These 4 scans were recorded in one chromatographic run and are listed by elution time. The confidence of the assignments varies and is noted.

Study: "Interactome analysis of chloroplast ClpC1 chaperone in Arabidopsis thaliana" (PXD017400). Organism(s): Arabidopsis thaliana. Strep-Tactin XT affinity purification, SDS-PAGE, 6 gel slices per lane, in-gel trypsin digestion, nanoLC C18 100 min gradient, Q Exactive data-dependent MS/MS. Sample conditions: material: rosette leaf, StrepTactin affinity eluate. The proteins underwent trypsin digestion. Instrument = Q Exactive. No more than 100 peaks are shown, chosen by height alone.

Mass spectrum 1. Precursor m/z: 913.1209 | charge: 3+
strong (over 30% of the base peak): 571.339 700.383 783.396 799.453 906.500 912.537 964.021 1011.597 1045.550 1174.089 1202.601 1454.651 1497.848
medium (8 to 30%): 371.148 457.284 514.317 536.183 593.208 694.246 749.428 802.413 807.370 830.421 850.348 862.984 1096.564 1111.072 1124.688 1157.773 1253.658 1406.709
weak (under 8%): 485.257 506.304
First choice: ETTGPC(+57.02)YDSQVGSTQLVLVEGPNKR at M+2 (high, 99%)
Order not fixed by the main ion series: E1-T3, P5-C6, Q10-V11, G12-Q15, V17-L18, P22-R25
Labelled peaks:
mz,ion
506.304,y9++
514.317,y4+
536.183,internal PC(+57.02)YD
571.339,y5+
700.383,y6+
749.428,y14++
799.453,y7+
862.984,y16++
906.500,y17++
964.021,y18++
1011.597,y9+
1045.550,y19++
1124.688,y10+
1174.089,y21++
1202.601,y22++
1497.848,y14+

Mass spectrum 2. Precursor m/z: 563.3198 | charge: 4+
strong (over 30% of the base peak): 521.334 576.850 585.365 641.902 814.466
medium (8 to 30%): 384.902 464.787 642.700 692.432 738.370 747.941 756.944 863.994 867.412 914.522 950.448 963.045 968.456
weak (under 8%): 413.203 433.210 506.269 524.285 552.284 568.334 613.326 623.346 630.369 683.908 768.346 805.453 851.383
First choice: VPEPTVDETIQILK(+57.02)GLRER (low, 55%); alternatively VPEPTVDETIQILKGLRE(+57.02)R (very low, 15%)
Labelled peaks (best match):
mz,ion
413.203,internal PTVD
464.787,y7++
506.269,b5-H2O+
521.334,y8++
576.850,y9-NH3++
585.365,y9++
623.346,b6+
630.369,y5+
641.902,y10++
683.908,y11-NH3++
692.432,y11++
738.370,b7+
747.941,y12-H2O++
756.944,y12++
805.453,y13-H2O++
814.466,y13++
863.994,y14++
867.412,b8+
914.522,y15++
950.448,b9-H2O+
963.045,y16++
968.456,b9+

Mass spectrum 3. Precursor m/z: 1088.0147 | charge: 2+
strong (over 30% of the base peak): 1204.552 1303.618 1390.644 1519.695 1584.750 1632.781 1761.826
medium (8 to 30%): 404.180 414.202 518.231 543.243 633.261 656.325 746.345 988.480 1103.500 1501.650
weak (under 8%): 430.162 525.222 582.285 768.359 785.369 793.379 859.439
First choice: NADIELESVTDEIIDNN(+0.98)GGR (medium, 80%); alternatively NADIELESVTDEIIDN(+0.98)NGGR (very low, 15%)
Labelled peaks (best match):
mz,ion
414.202,b4+
518.231,y5+
543.243,b5+
633.261,y6+
656.325,b6+
746.345,y7+
785.369,b7+
859.439,y8+
988.480,y9+
1103.500,y10+
1204.552,y11+
1303.618,y12+
1390.644,y13+
1519.695,y14+
1632.781,y15+
1761.826,y16+

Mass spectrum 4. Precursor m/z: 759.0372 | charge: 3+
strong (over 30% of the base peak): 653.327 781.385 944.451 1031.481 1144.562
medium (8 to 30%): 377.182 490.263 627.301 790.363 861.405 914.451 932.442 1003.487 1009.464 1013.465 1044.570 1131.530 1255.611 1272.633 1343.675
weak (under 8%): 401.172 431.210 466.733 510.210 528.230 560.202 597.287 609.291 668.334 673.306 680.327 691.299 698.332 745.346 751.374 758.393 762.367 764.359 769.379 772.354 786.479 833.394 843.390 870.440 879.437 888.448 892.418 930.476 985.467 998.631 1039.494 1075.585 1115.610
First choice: YTD(-18.01)ESLVAAAQLSYQYISDR (low, 45%); alternatively YTDE(-18.01)SLVAAAQLSYQYISDR (very low, 20%); alternatively YT(-18.01)DESLVAAAQLSYQYISDR (very low, 15%); alternatively YTDES(-18.01)LVAAAQLSYQYISDR (very low, 10%)
Labelled peaks (best match):
mz,ion
377.182,y3+
490.263,y4+
560.202,b5-H2O+
653.327,y5+
691.299,b6+
762.367,a7+
764.359,y6-NH3+
772.354,b7-H2O+
781.385,y6+
790.363,b7+
843.390,b8-H2O+
861.405,b8+
932.442,b9+
944.451,y7+
985.467,b10-H2O+
1003.487,b10+
1013.465,y8-H2O+
1031.481,y8+
1131.530,b11+
1144.562,y9+
1255.611,y10-NH3+
1272.633,y10+
1343.675,y11+